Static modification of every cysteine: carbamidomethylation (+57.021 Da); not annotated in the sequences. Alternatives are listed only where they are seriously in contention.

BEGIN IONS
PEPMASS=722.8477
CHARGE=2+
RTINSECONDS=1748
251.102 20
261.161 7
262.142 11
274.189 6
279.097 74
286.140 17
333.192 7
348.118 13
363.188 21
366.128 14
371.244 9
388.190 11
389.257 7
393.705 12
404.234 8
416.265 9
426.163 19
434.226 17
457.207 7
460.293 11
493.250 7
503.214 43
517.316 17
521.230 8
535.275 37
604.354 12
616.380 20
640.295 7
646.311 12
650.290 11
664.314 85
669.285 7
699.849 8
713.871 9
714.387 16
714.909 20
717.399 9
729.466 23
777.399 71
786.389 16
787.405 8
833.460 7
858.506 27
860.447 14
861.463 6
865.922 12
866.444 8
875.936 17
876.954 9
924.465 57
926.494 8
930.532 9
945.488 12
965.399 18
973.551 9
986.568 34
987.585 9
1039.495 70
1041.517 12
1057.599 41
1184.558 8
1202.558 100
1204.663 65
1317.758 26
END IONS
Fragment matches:
mz,ion
251.102,int. YD-CO
261.161,int. FI
262.142,y2
279.097,int. YD
363.188,y3
388.190,b3-H2O
426.163,int. YDF
434.226,y4
503.214,b4-H2O
521.230,b4
535.275,y5
646.311,y6-H2O
650.290,b5-H2O
664.314,y6
777.399,y7
924.465,y8
1039.495,y9
1184.558,y10-H2O
1202.558,y10
First choice: EIYDFIETATDK (prob. 99%)
PTMs: none
Mass error: +2.7 ppm
Bonds covered: 9 of 11
Source protein: Phosphate transport regulator (MXAN_2281, Q1DA21)
Location: 181-192
Order taken from the database: E1-I2, D11-K12
Looks chimeric with: KLFAQELVTGLAR, charge 2, m/z 723.43; its peaks: b3 389.257, y4 416.265, b4 460.293, y6 616.380, b6 717.399, y7 729.466, y8 858.506, y9 986.568, y10 1057.599, y11 1204.663, y12 1317.758

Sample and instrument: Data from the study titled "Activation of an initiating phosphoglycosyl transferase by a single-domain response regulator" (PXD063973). The origin of the sample is Myxococcus xanthus DK 1622. Experimental condition: strain: DK1622 background; material: cells. The protein sample was treated with trypsin for digestion. MS2 spectra: HCD, acquired on Orbitrap Exploris 480.